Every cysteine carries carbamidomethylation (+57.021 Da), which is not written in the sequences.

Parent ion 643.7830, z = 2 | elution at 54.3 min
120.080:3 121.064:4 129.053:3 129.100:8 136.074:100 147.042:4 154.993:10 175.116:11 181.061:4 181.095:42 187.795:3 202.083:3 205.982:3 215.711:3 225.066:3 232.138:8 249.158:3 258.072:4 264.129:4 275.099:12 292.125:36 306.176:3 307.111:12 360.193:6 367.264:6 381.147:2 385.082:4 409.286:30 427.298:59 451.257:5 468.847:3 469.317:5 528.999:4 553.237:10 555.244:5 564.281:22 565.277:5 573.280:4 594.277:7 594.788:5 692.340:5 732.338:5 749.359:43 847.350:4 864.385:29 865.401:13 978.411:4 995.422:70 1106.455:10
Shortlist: {"YQMDGQGFQGR": 0.99}
Chemical formula: C54H79N17O18S
Precursor error: +0.4 ppm
Share of listed intensity explained: 58%
Backbone bonds with an ion: 8 of 10
Measured neutral mass: 1285.551 Da
Fragment matches: 120.080 immonium F, 136.074 immonium Y, 175.116 y1, 232.138 y2, 264.129 a2, 275.099 b2-NH3, 292.125 b2, 360.193 y3, 553.237 y10-H2O^2, 564.281 y5, 692.340 y6, 732.338 y7-NH3, 749.359 y7, 847.350 y8-NH3, 864.385 y8, 995.422 y9, 1106.455 y10-NH3

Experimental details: Conditions of this sample: organism: Nicotiana benthamiana. Proteins were cut into peptides with trypsin. The spectra come from Orbitrap Exploris 480, and fragmentation was by HCD.